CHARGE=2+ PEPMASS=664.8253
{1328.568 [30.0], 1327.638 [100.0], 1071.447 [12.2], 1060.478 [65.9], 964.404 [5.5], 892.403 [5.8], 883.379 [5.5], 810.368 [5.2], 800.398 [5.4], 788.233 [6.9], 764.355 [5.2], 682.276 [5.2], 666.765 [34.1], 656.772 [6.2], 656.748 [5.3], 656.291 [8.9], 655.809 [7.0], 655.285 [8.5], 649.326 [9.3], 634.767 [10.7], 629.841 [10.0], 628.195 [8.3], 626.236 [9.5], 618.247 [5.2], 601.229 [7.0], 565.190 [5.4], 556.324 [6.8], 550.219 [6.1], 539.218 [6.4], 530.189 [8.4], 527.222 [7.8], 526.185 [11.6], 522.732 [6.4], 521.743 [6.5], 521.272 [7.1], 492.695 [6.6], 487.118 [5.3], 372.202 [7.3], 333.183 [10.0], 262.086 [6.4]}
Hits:
1) APVPADSNSGVGEK at M+1 25%
Assignments:
y3+ 333.18
y11-H2O++ 521.74
precursor-NH3++ 655.81
y9+ 892.40
y11+ 1060.48

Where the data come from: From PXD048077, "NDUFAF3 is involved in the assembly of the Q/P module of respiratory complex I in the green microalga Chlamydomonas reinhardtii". Sample origin: Chlamydomonas reinhardtii. Proteins were digested with trypsin. Measurements were performed with Q Exactive as the instrument.